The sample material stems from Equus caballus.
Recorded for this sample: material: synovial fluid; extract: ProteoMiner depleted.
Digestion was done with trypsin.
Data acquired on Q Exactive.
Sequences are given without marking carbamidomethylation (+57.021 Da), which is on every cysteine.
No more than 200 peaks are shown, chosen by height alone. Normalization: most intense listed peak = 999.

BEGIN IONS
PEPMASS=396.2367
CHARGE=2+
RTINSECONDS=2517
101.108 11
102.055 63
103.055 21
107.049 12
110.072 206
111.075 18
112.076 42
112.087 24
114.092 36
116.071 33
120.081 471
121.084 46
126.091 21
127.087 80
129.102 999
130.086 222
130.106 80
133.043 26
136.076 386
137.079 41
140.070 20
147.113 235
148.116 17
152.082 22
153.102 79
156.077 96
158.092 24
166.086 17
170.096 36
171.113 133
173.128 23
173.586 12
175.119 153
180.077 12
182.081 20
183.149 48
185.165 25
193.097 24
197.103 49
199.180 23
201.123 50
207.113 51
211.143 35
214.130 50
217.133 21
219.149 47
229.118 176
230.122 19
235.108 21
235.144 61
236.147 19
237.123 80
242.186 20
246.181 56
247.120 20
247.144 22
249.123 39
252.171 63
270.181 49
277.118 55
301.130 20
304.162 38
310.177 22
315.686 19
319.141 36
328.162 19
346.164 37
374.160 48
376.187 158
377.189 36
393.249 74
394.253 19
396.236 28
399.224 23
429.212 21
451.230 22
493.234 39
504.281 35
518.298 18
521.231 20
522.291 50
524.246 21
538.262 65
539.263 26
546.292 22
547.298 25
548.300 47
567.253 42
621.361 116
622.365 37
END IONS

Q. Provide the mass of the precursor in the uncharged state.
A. 790.459 Da, from (m/z − 1.00728) × 2.

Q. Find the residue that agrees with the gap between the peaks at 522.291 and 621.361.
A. They sit 99.070 apart, and that matches valine (V) (residue mass 99.068).

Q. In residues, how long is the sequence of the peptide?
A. Residues: 7.

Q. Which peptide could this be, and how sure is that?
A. AVVEFVK, confident

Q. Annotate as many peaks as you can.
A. 147.11 = y1 | 246.18 = y2 | 393.25 = y3 | 522.29 = y4 | 621.36 = y5 | 171.11 = b2 | 270.18 = b3 | 399.22 = b4 | 546.29 = b5 | 129.10 = y1-18 | 130.09 = y1-17 | 504.28 = y4-18 | 153.10 = b2-18 | 252.17 = b3-18 | 242.19 = a3 | 518.30 = a5 | 396.24 = p^2+ | 376.19 = int VEF | 101.11 = immonium K | 102.06 = immonium E | 120.08 = immonium F | 121.08 = immonium F M+1 | 130.11 = y1-18 M+1 | 148.12 = y1 M+1 | 377.19 = int VEF M+1 | 394.25 = y3 M+1 | 622.37 = y5 M+1

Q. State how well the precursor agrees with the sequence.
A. Taking 396.2367 as the calculated m/z, the error equals -0.1 ppm.

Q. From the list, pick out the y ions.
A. y1, y2, y3, y4 and y5.

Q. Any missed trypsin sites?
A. The peptide contains none.